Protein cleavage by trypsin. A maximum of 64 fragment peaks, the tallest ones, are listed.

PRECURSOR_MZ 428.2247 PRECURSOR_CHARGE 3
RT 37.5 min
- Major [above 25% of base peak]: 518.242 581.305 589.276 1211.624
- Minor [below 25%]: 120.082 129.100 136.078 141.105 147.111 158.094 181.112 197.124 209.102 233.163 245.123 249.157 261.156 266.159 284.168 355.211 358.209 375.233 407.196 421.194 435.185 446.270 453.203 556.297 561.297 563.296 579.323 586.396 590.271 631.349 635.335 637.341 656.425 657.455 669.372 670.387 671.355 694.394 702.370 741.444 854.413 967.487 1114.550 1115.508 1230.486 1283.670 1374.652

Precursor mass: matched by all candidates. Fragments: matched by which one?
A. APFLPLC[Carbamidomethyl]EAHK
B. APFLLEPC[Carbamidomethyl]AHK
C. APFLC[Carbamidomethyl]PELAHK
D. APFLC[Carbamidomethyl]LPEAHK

D, that is, APFLC[Carbamidomethyl]LPEAHK. The b and y ions that match come to 7 for A, 7 for B, 9 for C and 11 for D.

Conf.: high
Fragment ions:
  147.11 y1
  284.17 y2
  355.21 y3
  581.31 y5
  694.39 y6
  854.41 y7
  967.49 y8
  1114.55 y9
  1211.62 y10
  589.28 b5
  702.37 b6
  129.10 y1-H2O
  266.16 y2-H2O
  563.30 y5-H2O
  209.10 internal AH
  233.16 internal FL-CO
  261.16 internal FL
  358.21 internal PFL
  518.24 internal PFLC[Carbamidomethyl]
  120.08 F immonium